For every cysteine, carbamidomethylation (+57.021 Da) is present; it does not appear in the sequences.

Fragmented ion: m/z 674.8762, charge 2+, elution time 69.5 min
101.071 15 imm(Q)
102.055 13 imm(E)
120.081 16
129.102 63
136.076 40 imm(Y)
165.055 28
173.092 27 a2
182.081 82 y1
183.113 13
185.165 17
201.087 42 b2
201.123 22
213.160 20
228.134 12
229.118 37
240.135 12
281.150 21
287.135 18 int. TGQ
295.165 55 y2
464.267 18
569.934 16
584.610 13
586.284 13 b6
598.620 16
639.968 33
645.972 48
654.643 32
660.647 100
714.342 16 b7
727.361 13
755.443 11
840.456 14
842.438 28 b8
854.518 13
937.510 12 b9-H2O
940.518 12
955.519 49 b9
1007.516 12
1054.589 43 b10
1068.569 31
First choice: AETGQVQKIVLY
Match probability: 99%
Mods: none
Chemical formula: C61H101N15O19
Calculated monoisotopic mass: 1347.7398 Da
Mass error: -1.5 ppm
Intensity explained: 41%
Backbone bonds with an ion: 7 of 11
Protein match: Clathrin heavy chain 1 (CLTC, Q00610)
Species: Homo sapiens
Residues the ladder does not order: A1-E2, T3-V6

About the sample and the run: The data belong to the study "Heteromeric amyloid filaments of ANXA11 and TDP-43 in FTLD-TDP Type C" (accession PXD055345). Origin (species): Homo sapiens. Recorded for this sample: material: prefrontal cortex, sarkosyl-insoluble filament extract; clinical group: FTLD-TDP type C; extract: sarkosyl-insoluble, chymotrypsin digest; fraction: 3. The enzyme used for digestion was chymotrypsin. How were the spectra acquired? On Q Exactive Plus, using HCD.